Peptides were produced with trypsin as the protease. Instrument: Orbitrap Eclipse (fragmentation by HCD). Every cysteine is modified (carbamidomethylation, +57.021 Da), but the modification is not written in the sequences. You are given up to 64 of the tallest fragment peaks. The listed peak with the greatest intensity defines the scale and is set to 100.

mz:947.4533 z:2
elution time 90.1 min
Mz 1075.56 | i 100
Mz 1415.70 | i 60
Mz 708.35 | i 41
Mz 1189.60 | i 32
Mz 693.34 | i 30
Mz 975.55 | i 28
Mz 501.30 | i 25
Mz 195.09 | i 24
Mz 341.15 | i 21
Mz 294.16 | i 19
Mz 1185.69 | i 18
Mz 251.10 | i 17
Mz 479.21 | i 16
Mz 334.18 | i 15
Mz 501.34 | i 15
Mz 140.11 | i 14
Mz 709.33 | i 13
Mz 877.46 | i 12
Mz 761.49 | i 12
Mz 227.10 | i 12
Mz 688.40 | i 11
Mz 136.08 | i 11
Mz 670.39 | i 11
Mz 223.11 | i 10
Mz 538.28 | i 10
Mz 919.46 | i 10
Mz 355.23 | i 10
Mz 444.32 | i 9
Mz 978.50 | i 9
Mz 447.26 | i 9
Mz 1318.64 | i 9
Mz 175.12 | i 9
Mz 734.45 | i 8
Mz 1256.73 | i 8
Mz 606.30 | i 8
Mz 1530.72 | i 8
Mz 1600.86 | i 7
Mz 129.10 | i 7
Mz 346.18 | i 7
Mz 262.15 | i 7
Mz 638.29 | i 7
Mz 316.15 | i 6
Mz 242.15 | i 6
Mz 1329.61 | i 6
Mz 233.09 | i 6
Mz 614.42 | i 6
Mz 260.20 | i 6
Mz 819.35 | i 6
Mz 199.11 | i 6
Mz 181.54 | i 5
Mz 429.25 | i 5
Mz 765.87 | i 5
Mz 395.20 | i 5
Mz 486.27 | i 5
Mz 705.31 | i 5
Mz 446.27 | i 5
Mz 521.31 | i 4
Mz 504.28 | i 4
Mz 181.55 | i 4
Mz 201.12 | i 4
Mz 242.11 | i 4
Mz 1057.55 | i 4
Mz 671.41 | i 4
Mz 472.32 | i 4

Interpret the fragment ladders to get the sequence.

Precursor at m/z 947.4533 and 2+, hence neutral mass 1892.892 Da.

Reading the y ions from the C-terminus, with water plus a proton (19.018) as the start:
y1 175.12: +156.10 = R
y2 262.15: +87.03 = S
y? 446.27: +184.12 = a gap that may be A + L/I (this step gives no order)
y? 606.30: +160.03 = C(+57.02)
y? 693.34: +87.04 = S
y? 877.46: +184.12 = a gap that may be A + L/I (this step gives no order)
y? 978.50: +101.04 = T
y? 1075.56: +97.06 = P
y? 1189.60: +114.04 = N
y? 1318.64: +129.04 = E
y? 1415.70: +97.06 = P
y? 1530.72: +115.02 = D
MH+ exceeds the last y ion by 363.18, corresponding to a gap that this step does not resolve

b ladder, starting at 1.007 for a proton, read from the N-terminus:
b2 251.10: +250.09 = a gap that may be S + Y (this step gives no order)
b4 479.21: +228.11 = a gap that may be D + L/I, or E + V, or M + P (this step gives no order)
b6 705.31: +226.10 = a gap that may be E + P (this step gives no order)
b7 819.35: +114.04 = N

Between the cleavages of b 251.10 and y 1530.72, by the precursor mass: 113.09 = L/I

These steps get as far as (250.09 Da)LDPENPT(184.12 Da)SC(184.12 Da)SR, leaving the gaps open. L = Leu or Ile.

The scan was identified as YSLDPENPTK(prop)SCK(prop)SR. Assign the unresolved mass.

YS accounts for the 250.09 gap (calc. 250.095).
K(prop) accounts for the 184.12 gap (calc. 184.121).
K(prop) accounts for the 184.12 gap (calc. 184.121).
Total: 1892.894 Da calculated, 1892.892 Da from the precursor.

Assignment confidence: 90%
Ion assignments:
  136.08 imm Y
  175.12 y1
  199.11 internal-PT
  201.12 internal-SL
  223.11 a2
  227.10 internal-PE
  233.09 b2-H2O
  251.10 b2
  262.15 y2
  316.15 internal-SLD
  341.15 internal-PEN
  346.18 b3-H2O
  429.25 y3-NH3
  446.27 y3
  479.21 b4
  538.28 y8 2+
  606.30 y4
  693.34 y5
  705.31 b6
  708.35 y11 2+
  765.87 y12 2+
  819.35 b7
  877.46 y6
  978.50 y7
  1057.55 y8-H2O
  1075.56 y8
  1189.60 y9
  1318.64 y10
  1415.70 y11
  1530.72 y12